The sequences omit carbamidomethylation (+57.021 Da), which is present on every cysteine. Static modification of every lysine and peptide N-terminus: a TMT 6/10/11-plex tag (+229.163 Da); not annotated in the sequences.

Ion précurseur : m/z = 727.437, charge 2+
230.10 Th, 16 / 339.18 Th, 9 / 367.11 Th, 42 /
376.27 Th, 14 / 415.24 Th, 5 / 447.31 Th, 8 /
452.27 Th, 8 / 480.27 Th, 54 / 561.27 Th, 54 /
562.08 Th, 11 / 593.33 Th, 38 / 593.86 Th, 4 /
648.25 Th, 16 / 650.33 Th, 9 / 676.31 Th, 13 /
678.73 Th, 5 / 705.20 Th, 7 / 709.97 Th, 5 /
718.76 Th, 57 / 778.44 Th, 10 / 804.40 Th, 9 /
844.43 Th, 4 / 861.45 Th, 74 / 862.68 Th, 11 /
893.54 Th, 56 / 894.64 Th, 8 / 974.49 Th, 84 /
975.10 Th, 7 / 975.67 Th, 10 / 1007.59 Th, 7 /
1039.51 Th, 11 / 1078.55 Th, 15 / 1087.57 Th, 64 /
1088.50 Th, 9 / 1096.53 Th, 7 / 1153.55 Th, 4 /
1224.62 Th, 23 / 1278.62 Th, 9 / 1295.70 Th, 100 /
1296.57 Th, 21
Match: HIIGQDNAK, firm
Modified residues: only the fixed ones; Calculated mass: 1452.8455 Da; Intensity explained: 72%; Bonds covered: 8 of 8; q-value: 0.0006; Protein: ATP-dependent protease ATPase subunit HslU (hslU, P0A6H6); Species: Escherichia coli; Residues whose order the peaks leave open: none
Matched peaks:
339.18,a1+
367.11,b1+
376.27,y1+
447.31,y2+
452.27,a2+
480.27,b2+
561.27,y3+
562.08,y3+ M+1
593.33,b3+
650.33,b4+
676.31,y4+
718.76,p-H2O++
778.44,b5+
804.40,y5+
844.43,y6-NH3+
861.45,y6+
893.54,b6+
894.64,b6+ M+1
974.49,y7+
1007.59,b7+
1078.55,b8+
1087.57,y8+
1088.50,y8+ M+1

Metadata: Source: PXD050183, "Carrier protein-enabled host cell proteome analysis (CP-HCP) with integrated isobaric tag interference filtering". Organism of origin: Escherichia coli. Experimental condition: strain: DH5-alpha; material: cell lysate digest; medium: LB broth. Protein cleavage by trypsin. MS/MS on Orbitrap Fusion, fragmentation by CID. Fragment tolerance: 0.5 m/z.